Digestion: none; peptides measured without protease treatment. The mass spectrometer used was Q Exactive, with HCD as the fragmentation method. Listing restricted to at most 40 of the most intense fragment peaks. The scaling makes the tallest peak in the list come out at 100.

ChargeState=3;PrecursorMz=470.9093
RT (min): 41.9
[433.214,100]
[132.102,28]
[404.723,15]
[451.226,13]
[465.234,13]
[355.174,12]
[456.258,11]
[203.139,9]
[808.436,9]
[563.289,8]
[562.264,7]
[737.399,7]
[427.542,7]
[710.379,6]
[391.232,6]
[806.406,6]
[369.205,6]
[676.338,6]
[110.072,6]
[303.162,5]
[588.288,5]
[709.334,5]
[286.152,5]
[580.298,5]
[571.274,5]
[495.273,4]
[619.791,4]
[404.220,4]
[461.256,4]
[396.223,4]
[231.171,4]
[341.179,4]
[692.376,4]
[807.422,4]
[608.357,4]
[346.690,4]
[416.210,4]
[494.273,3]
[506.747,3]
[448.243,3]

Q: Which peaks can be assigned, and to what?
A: 132.102 [y1+ +L] | 806.406 [y6+] | 563.289 [y8++ +YR] | 286.152 [b2+ +RE] | 303.162 [b4++ +YR] | 416.210 [b6++ +PE] | 562.264 [b8++ +YE] | 588.288 [b4-NH3+] | 465.234 [precursor-NH3+++]

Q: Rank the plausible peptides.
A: REYRPEYERL
Probability correct: 99%

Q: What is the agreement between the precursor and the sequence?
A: Taking 470.9090 as the calculated m/z, the error equals +0.6 ppm.

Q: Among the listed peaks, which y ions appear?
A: y1, y6 and y8.